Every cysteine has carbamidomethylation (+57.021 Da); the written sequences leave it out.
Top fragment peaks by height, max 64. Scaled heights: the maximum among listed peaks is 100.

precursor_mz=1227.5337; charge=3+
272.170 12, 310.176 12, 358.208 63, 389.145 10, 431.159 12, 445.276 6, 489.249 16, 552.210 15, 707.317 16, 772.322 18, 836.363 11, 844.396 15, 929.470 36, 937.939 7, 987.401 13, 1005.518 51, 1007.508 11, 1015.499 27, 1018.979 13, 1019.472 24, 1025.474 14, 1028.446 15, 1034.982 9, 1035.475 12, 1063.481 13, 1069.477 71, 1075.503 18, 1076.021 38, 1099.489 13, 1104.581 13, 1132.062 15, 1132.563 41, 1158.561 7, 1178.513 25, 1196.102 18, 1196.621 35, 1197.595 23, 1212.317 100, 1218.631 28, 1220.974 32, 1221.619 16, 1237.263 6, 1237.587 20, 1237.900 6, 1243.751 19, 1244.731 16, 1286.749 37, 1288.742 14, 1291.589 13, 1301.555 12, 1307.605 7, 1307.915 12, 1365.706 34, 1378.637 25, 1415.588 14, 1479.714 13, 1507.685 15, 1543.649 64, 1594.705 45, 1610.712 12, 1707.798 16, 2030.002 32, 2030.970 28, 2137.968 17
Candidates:
  ALHGEATNSM(ox)ASDNQPEGM(ox)ISESLDNLESMMPNK [very likely, 90%]
Modifications: oxidation on M10 and oxidation on M19
Theoretical neutral mass: 3679.5746 Da
Explained intensity: 36%
Cleavages seen: 16 of 33
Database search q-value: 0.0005
From protein: Double-stranded RNA-specific adenosine deaminase (ADAR, P55265)
Residues: 679-712
Observed mass: 3679.579 Da
Stretches of unproven order: A1-M10, S12-D13, P16-M19, N26-L27, S29-M30, P32-K34
Peaks accounted for:
358.208 → y3
489.249 → y4
707.317 → y6
836.363 → y7
1063.481 → y9
1178.513 → y10
1291.589 → y11
1378.637 → y12
1507.685 → y13
1594.705 → y14
1707.798 → y15
2137.968 → y19
1069.477 → y19++
1028.446 → b10
1099.489 → b11
1301.555 → b13
1415.588 → b14
1543.649 → b15
772.322 → b15++
987.401 → b19++
431.159 → int(PEGM(ox))

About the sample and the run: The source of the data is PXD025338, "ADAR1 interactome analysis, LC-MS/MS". Organism of origin: Homo sapiens. The sample: strain: HEK-293T; material: cells. The digesting enzyme was trypsin. Recorded with HCD fragmentation (instrument: Q Exactive).